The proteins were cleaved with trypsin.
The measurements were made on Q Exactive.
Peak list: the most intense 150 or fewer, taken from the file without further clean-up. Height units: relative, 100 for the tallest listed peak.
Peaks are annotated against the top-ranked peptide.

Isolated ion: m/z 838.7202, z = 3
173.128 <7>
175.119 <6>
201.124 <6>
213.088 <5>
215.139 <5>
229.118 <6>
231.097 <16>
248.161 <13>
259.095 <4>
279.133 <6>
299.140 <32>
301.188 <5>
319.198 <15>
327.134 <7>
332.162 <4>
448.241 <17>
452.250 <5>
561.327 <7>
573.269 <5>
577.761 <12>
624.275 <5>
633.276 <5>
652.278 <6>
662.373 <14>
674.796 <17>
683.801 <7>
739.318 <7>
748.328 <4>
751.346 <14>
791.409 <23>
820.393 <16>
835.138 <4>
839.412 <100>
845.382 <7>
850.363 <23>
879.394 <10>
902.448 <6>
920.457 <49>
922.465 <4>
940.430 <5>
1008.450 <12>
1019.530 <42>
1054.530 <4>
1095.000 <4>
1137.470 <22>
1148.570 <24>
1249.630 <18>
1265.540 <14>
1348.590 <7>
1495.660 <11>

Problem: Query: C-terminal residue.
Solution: The residue is lysine (K).

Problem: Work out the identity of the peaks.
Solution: 248.16: y(2), 319.20: y(3), 448.24: y(4), 561.33: y(5), 662.37: y(6), 791.41: y(7), 920.46: y(8), 1019.53: y(9), 1148.57: y(10), 1249.63: y(11), 327.13: b(2), 652.28: b(5), 751.35: b(6), 879.39: b(7), 1008.45: b(8), 1137.47: b(9), 1265.54: b(10), 633.28: b(10)^2, 683.80: b(11)^2, 1495.66: b(12), 748.33: b(12)^2, 301.19: y(3)-18, 902.45: y(8)-18, 624.28: b(10)-18^2, 1348.59: b(11)-18, 674.80: b(11)-18^2, 739.32: b(12)-18^2, 299.14: a(2), 201.12: EV-28 internal, 213.09: TE-18 internal, 215.14: TI internal, 229.12: EV internal, 231.10: TE internal, 259.10: EE internal

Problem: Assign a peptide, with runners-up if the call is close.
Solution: YYTSHVQEEQTEVEETIEATK (confidence 99%)